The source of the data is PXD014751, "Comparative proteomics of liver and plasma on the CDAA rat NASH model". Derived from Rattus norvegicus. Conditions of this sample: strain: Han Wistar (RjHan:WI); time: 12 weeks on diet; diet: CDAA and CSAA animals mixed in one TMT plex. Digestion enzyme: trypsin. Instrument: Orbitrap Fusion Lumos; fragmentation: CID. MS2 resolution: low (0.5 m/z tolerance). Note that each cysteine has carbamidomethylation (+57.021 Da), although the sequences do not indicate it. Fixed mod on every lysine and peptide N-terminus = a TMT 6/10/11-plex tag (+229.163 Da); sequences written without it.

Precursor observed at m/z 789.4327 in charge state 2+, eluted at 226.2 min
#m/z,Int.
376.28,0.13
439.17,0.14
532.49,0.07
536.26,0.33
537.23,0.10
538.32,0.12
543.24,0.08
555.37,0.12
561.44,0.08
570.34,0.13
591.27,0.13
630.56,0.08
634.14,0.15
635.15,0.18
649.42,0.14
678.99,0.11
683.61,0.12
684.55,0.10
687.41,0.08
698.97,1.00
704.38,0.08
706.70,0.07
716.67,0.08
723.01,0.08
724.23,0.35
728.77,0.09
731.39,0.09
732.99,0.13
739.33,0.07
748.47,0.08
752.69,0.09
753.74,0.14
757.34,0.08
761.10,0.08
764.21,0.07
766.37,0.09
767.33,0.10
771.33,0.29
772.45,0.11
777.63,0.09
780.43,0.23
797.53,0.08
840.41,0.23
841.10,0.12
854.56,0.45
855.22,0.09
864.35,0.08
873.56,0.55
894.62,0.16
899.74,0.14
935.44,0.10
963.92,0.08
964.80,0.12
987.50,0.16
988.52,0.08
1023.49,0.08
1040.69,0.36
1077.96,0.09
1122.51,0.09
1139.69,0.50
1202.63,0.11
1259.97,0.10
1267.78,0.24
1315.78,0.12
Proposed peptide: ILVEGIGEVQEY [0.99]
Formula: C69[13C]4H117N14[15N]O23 | Calculated mass: 1576.8551 Da | Explained intensity: 27% | Cleavages seen: 6 of 11 | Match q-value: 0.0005 | Protein's organism: Rattus norvegicus
Assignments: b9 (1139.69); b6 (854.56); b8 (1040.69); y6 (724.23); b10 (1267.78); precursor-H2O^2+ (780.43); y3 (439.17); b3 (555.37); y4 (538.32); y10 (1122.51); y9 (1023.49)